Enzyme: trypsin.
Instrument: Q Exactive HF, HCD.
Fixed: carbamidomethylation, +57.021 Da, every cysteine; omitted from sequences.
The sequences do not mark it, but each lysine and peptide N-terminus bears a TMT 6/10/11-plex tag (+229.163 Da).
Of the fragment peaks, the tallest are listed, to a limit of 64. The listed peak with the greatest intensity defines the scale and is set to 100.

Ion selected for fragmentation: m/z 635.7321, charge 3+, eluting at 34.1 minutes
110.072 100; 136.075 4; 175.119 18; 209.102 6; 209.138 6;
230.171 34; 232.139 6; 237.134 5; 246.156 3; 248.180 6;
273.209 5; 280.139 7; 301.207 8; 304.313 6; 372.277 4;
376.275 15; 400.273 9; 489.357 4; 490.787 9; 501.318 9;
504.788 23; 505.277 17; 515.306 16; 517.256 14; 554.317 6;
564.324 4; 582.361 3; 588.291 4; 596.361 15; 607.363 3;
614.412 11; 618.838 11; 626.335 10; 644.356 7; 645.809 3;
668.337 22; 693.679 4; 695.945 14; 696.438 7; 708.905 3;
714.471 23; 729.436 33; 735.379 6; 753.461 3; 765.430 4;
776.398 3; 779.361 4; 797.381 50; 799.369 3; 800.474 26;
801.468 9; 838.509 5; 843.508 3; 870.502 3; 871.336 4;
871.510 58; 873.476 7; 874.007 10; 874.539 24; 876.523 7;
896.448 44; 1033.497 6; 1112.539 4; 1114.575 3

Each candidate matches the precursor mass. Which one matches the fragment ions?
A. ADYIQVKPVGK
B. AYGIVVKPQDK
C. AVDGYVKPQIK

Best fit: C
The b and y ions that match come to 2 for A, 3 for B and 11 for C.

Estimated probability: 99%
Fragment assignments:
136.075,immonium Y
230.171,whole tag
273.209,a1
301.207,b1
372.277,a2
376.275,y1
400.273,b2
489.357,y2
515.306,b3
554.317,b4-H2O
596.361,b7(2+)
695.945,y8(2+)
708.905,b9(2+)
714.471,y4
735.379,b5
753.461,y9(2+)